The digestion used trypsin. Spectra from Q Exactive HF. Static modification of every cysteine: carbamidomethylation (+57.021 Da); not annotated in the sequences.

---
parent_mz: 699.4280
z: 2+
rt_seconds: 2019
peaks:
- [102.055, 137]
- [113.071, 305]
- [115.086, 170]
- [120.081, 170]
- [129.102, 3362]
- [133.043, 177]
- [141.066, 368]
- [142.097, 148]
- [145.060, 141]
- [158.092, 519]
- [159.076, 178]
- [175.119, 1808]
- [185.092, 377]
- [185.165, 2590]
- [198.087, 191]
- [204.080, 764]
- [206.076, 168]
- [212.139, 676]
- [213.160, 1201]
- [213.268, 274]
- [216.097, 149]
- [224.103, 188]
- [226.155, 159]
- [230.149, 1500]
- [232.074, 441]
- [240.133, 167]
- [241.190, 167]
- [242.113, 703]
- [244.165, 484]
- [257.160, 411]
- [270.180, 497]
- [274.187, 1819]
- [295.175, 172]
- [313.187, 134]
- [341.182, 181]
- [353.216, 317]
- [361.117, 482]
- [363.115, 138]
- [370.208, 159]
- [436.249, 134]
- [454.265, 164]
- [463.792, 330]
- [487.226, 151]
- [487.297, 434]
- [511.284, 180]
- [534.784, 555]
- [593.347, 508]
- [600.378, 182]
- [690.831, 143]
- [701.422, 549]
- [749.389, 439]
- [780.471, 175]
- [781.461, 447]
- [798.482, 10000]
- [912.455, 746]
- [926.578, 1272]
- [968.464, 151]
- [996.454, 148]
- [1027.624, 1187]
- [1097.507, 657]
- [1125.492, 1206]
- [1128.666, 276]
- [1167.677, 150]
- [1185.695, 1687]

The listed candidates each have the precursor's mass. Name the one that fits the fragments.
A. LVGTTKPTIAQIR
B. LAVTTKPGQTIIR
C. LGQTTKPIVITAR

A, peptide LVGTTKPTIAQIR. How many b and y ions match? 12 for A, 1 for B and 1 for C.

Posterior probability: 0.99
Fragment matches: 185.165 a2+, 175.119 y1+, 1185.695 y11+, 230.149 TK internal, 926.578 y8+, 213.160 b2+, 1027.624 y9+, 212.139 TK-H2O internal, 701.422 y6+, 158.092 y1-NH3+, 593.347 y11++, 270.180 b3+, 781.461 y7-NH3+, 487.297 y4+, 141.066 GT-H2O internal, 463.792 y8++, 353.216 b4-H2O+, 1128.666 y10+, 600.378 b6+, 511.284 PTIAQ internal, 159.076 GT internal, 454.265 b5-H2O+, 226.155 KP internal, 1167.677 y11-H2O+, 313.187 IAQ internal
Probable co-eluting peptide: GSADRYFQAEVR, charge 2, m/z 699.84; its peaks: 145.060 b2+, 216.097 b3+, 274.187 y2+, 487.226 b5+, 749.389 y6+, 912.455 y7+, 996.454 b9+, 1125.492 b10+